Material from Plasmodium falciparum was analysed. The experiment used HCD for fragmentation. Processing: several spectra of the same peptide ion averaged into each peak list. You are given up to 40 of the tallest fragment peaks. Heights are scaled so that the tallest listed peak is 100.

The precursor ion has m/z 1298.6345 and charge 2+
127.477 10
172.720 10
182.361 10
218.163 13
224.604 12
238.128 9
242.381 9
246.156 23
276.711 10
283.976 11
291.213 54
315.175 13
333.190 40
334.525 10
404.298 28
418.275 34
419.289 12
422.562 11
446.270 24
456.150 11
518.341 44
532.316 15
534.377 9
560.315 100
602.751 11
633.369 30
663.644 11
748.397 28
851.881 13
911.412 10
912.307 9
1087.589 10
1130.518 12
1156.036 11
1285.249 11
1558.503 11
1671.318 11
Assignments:
560.315 b4
291.213 y1
518.341 y3
333.190 b2
418.275 a3
633.369 y4
748.397 y5
404.298 y2
446.270 b3
246.156 b1
532.316 a4
218.163 a1
315.175 b2-H2O
Plausible peptides: {"[iTRAQ4plex]-TSINPNYESLNDDQIDDNIK[iTRAQ4plex]": "high, 90%"}
Calculated mass: 2595.2544 Da; Intensity explained: 64%; Residues the ladder does not order: P5-I15